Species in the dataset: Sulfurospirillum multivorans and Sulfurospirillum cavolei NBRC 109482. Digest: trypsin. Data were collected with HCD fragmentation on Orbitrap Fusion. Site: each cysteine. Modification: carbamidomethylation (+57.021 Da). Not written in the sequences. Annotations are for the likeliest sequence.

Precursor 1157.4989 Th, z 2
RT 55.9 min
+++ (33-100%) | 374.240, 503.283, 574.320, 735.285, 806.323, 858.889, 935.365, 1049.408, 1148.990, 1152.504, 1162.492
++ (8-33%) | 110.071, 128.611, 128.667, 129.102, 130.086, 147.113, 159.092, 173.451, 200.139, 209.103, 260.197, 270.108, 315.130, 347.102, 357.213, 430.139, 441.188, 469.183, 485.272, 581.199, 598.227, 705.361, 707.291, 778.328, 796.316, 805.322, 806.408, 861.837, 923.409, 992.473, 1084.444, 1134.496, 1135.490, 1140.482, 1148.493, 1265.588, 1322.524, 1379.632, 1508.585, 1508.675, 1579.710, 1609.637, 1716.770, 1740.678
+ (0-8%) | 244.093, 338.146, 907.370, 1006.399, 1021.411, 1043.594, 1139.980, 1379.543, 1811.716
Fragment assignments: 735.285: b6, 1162.492: b10, 1148.990: precursor-NH3++, 858.889: y15++, 935.365: b8, 806.323: b7, 1152.504: y10, 374.240: y3, 1049.408: b9, 574.320: y5, 503.283: y4, 707.291: a6, 1579.710: y14, 1148.493: precursor-H2O++, 441.188: a4, 806.408: y7, 992.473: y9, 1322.524: b11, 147.113: y1, 469.183: b4, 1379.632: y12, 1508.675: y13, 260.197: y2, 110.071: immonium H, 705.361: y6, 1265.588: y11, 357.213: y3-NH3, 1508.585: b13, 130.086: y1-NH3, 129.102: y1-H2O, 315.130: int AEN, 805.322: b14++, 1084.444: b19++, 598.227: b5, 1135.490: y10-H2O iso1, 778.328: a7, 159.092: immonium W, 1134.496: y10-H2O, 1716.770: y15, 796.316: b14-H2O++, 581.199: b5-NH3, 923.409: y16++, 209.103: int HA, 1609.637: b14, 1740.678: b15, 861.837: b15-H2O++, 485.272: y4-H2O, 347.102: int CGE, 244.093: int EN, 907.370: a8, 338.146: int EHA, 1811.716: b16, 1021.411: a9, 1379.543: b12
Suggested sequence: (-17.03)-QGNWEHAENICGETMAENIK
Estimated probability: 0.99
Other candidates: none close
Mods: cyclisation to pyroglutamate on the N-terminus | Elemental formula: C96H144N28O35S2 | Theoretical neutral mass: 2312.9790 Da | Precursor mass error: +1.8 ppm | Intensity explained: 93% | Bonds covered: 16 of 19 | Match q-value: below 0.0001 | Protein's organism: Sulfurospirillum multivorans | Order not shown by the fragments: Q1-W4